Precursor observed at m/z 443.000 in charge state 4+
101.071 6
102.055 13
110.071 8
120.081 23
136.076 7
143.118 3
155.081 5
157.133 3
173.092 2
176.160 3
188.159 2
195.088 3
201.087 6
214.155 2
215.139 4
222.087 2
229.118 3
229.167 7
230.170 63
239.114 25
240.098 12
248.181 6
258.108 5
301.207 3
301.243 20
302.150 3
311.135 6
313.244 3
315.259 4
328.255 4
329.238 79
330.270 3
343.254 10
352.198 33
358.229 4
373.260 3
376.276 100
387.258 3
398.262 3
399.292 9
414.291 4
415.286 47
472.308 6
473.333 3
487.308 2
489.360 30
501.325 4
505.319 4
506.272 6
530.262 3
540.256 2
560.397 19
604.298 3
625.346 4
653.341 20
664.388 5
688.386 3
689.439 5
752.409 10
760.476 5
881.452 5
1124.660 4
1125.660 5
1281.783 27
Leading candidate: THLPGFVEQAEALK[TMT6plex] - 0.99
Elemental formula: C78[13C]4H130N19[15N]O23
Calculated monoisotopic mass: 1767.9722 Da
Share of listed intensity explained: 52%
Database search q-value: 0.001
From protein: Peroxiredoxin-5, mitochondrial (PRDX5, P30044)
Location: 103-116
Taxon: Homo sapiens
Residues the ladder does not order: T1-H2, P4-G5
Annotation: Q immonium = 101.071; E immonium = 102.055; H immonium = 110.071; F immonium = 120.081; whole tag = 230.170; b2+ = 239.114; internal PGF = 302.150; b3+ = 352.198; y1+ = 376.276; y2+ = 489.360; b5+ = 506.272; internal PGFVE = 530.262; y3+ = 560.397; a6+ = 625.346; b6+ = 653.341; y4+ = 689.439; b7+ = 752.409; y5+ = 760.476; b8+ = 881.452

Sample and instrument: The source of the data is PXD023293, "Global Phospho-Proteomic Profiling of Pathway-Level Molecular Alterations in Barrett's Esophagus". Sample from Homo sapiens. Recorded for this sample: material: esophageal biopsy; multiplexed: Barrett's esophagus, paired adjacent normal and non-Barrett's control biopsies. Proteins were subjected to digestion with trypsin. Tandem mass spectra were obtained on Q Exactive HF-X. Fragments with a clear isotope pattern were recalculated as singly charged ions.